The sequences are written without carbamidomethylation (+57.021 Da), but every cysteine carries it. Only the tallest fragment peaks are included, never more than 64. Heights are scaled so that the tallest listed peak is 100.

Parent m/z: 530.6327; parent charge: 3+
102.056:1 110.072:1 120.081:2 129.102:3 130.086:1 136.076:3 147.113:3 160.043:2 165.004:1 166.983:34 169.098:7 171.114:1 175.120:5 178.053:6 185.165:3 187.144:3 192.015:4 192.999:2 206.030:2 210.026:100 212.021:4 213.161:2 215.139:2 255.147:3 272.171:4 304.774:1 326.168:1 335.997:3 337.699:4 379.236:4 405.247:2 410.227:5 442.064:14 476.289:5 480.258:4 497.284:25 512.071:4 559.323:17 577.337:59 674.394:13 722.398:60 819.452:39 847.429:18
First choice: TPPPLAPPPPQPQPR (confidence 0.99)
Mods: none
Chemical formula: C74H116N20O19
Cleavages seen: 7 of 14
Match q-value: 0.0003
From protein: PPM-type phosphatase domain-containing protein (CHLRE_04g212300v5, A0A2K3DTX8)
Taxon: Chlamydomonas reinhardtii
Observed mass: 1588.876 Da
Order not shown by the fragments: T1-A6, P10-Q11, P12-Q13
Peaks accounted for: 169.098 = int. AP, 171.114 = a(2), 175.120 = y(1), 255.147 = y(2)-NH3, 272.171 = y(2), 379.236 = int. PPLA, 410.227 = y(7)^2, 476.289 = int. PPPLA, 480.258 = y(4)-NH3, 497.284 = y(4), 559.323 = b(6)-H2O, 577.337 = b(6), 674.394 = b(7), 722.398 = y(6), 819.452 = y(7)

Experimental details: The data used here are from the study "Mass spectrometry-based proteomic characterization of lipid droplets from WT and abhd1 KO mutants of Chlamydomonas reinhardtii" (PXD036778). Sample origin: Chlamydomonas reinhardtii. The sample: material: isolated lipid droplets; treatment: nitrogen starvation; genotype: abhd1-2 knockout. Protease: trypsin. Instrument: Q Exactive HF.